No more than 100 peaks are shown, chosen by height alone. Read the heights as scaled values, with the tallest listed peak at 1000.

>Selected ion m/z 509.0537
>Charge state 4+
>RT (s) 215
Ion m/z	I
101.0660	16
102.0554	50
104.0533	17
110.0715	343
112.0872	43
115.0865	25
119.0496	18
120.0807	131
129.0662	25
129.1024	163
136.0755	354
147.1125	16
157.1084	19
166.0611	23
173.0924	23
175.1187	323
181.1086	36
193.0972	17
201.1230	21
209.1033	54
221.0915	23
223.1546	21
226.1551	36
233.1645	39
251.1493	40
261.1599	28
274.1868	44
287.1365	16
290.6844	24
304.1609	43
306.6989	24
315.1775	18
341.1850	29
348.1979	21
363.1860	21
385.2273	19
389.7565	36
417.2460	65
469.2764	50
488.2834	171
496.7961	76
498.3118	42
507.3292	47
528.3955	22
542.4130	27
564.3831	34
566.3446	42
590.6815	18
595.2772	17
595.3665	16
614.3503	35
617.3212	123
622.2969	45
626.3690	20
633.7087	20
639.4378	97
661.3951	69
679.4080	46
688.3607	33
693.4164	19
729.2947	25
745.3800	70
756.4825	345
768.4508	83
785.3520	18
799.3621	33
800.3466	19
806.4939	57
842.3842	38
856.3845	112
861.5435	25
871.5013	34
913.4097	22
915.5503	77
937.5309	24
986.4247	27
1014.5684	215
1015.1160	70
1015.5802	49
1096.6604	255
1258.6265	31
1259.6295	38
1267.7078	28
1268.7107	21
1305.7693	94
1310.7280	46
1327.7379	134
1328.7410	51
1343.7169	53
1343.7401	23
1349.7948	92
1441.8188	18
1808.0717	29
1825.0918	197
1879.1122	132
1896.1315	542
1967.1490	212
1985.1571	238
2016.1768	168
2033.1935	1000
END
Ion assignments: {"175.12": "y(1)", "756.48": "y(6)", "871.50": "y(7)", "1096.66": "y(9)", "614.35": "y(10)²⁺", "1441.82": "y(12)", "566.34": "y(14)³⁺", "1825.09": "y(15)", "1896.13": "y(16)", "209.10": "b(2)", "693.42": "b(6)", "806.49": "b(7)", "937.53": "b(8)", "469.28": "b(8)²⁺", "157.11": "y(1)-H2O", "385.23": "y(3)-NH3", "498.31": "y(4)-NH3", "626.37": "y(5)-NH3", "1808.07": "y(15)-NH3", "1879.11": "y(16)-NH3", "181.11": "a(2)", "2033.19": "precursor", "104.05": "imm M", "110.07": "imm H", "112.09": "imm R-NH3"}
Top candidate: HAKRVTIMPKDIQLARR (99%)
Modified residues: none
Chemical formula: C88H157N31O22S
Calculated mass: 2032.1840 Da
Bonds covered: 10 of 16
Observed mass: 2032.186 Da
Residues whose order the peaks leave open: R4-V5, P9-K10, I12-R16

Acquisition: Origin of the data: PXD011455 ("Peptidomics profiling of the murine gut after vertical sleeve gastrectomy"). Biological source: Mus musculus. Experimental condition: extract: 80% acetonitrile supernatant, HLB solid phase extraction, reduced and alkylated peptides. Sample preparation did not include digestion with a protease. The data come from Q Exactive.